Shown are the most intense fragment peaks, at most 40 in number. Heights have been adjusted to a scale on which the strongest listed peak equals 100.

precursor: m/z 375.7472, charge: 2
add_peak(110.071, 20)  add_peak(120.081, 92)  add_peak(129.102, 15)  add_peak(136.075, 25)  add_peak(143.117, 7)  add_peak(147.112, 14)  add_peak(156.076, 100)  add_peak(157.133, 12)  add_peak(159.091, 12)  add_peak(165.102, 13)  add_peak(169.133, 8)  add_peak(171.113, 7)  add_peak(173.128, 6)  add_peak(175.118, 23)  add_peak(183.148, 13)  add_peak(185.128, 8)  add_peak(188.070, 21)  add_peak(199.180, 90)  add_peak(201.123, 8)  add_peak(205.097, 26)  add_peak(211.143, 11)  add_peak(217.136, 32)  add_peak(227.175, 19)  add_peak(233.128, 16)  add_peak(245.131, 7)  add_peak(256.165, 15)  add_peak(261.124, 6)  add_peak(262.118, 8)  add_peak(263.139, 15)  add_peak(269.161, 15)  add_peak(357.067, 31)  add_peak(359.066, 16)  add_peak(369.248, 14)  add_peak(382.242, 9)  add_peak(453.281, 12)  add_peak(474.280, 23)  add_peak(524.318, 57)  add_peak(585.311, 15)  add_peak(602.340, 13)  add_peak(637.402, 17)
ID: ILAAILH
Probability: 95%
Chemical formula: C36H63N9O8 | Theoretical neutral mass: 749.4800 Da | Explained intensity: 45% | Bonds covered: 6 of 6 | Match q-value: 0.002 | Peptide ends: one end was not made by the enzyme
Peak assignments:
y1 156.076
y2 269.161
y3 382.242
y4 453.281
y5 524.318
y6 637.402
b2 227.175
b4 369.248
a2 199.180
int. LA-28 157.133
int. LA 185.128
int. LAA 256.165
imm H 110.071

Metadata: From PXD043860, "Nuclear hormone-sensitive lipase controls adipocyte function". The biological material was derived from Homo sapiens. The digestion used trypsin. The mass spectrometer used for acquisition was Q Exactive. Fragments with a clear isotope pattern were recalculated as singly charged ions.